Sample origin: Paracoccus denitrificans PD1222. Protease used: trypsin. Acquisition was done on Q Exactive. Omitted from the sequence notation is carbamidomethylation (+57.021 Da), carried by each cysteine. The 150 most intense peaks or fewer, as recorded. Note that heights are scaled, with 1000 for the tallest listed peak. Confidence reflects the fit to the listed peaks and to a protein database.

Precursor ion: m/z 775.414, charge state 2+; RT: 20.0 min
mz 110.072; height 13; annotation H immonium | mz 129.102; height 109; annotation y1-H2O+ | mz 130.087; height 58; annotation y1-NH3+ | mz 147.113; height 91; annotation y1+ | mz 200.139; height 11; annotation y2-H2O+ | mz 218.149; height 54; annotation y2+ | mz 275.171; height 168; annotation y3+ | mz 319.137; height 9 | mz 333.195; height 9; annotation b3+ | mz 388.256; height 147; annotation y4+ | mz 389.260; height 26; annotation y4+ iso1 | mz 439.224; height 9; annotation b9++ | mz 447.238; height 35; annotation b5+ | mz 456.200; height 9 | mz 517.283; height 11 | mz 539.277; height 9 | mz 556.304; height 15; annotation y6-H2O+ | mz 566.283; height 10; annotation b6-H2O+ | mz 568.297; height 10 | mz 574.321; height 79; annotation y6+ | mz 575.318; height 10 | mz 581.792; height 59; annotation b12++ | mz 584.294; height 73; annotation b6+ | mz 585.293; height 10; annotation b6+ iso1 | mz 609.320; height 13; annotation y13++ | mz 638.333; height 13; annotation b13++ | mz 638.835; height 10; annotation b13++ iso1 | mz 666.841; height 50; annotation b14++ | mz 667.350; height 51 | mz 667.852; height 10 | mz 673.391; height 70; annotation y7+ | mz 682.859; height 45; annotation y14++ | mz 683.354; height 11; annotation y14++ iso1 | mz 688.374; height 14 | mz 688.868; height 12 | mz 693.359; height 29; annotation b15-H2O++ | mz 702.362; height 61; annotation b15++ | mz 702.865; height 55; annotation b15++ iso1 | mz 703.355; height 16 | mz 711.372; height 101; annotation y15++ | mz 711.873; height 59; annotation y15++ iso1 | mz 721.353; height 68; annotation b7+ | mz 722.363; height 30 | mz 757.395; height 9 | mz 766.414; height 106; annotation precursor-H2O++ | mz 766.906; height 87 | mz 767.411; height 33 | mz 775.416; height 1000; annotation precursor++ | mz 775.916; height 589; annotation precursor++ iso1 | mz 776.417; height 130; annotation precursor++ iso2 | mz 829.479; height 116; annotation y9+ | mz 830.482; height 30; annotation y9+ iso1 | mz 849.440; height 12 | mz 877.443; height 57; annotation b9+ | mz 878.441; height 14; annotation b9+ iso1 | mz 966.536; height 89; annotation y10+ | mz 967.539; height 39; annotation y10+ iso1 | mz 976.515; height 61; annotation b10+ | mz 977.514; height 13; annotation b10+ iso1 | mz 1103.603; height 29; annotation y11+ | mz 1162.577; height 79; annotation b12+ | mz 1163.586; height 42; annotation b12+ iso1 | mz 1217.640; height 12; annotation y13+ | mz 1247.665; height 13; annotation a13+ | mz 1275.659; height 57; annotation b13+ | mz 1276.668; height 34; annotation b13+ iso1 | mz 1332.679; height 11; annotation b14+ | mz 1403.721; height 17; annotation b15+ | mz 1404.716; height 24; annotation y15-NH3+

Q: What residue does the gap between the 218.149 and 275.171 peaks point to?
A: It works out to 57.022, which fits glycine (G) (residue mass 57.021).

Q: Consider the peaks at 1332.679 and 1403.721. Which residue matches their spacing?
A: The gap is 71.042, which matches alanine (A), residue mass 71.037.

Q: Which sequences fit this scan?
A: KGFGGHHGVVGELGAK
Confidence in the match: 0.99
Runners-up: none in contention

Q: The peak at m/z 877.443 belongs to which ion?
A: mz=877.443; ion=b9+; description=the first 9 residues (KGFGGHHGV), charge 1+

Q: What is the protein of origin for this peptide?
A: MltA-interacting MipA family protein (Pden_1748, A1B2V1), residues 120 to 135.

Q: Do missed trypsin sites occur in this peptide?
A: 1 in total, after K1.

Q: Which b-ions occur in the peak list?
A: b3, b5, b6, b7, b9, b10, b12, b13, b14 and b15.